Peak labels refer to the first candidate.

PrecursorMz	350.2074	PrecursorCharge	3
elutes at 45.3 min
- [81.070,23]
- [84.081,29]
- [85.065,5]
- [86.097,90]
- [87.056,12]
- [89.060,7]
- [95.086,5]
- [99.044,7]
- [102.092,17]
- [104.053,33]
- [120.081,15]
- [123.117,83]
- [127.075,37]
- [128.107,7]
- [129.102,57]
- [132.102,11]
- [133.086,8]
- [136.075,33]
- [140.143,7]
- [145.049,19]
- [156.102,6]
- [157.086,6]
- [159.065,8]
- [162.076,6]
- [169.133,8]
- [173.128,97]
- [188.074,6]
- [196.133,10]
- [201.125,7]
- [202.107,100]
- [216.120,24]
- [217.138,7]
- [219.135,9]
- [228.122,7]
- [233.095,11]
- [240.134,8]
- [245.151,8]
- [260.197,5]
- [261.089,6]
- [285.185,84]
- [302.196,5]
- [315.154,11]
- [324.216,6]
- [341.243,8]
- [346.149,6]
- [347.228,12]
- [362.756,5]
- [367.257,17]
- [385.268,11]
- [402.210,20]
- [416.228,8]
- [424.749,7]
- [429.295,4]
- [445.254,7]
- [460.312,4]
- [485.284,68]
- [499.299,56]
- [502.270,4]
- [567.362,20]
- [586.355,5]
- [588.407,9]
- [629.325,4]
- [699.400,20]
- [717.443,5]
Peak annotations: y1 at 132.10 | y2 at 260.20 | y3 at 347.23 | y4 at 460.31 | y5 at 588.41 | y6 at 717.44 | y7++ at 424.75 | b2 at 201.13 | a2 at 173.13 | int(LMEK) at 502.27 | imm(K-NH3) at 84.08 | imm(L/I) at 86.10 | imm(M) at 104.05
Sequence: SLMEKISKL
Assignment confidence: 0.98
Modified residues: none
Formula: C46H85N11O14S
Precursor mass error: +0.5 ppm
Intensity explained: 25%
Bonds covered: 7 of 8
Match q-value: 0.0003
Protein match: Dynamin-binding protein (DNMBP, Q6XZF7)
Residues: 984-992
Species: Homo sapiens
Neutral mass: 1047.600 Da
Order not fixed by the main ion series: S1-L2

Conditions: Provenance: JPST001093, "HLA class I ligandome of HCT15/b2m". Sample origin: Homo sapiens. Enzyme field: none; sample not digested. The peptides were measured on Q Exactive.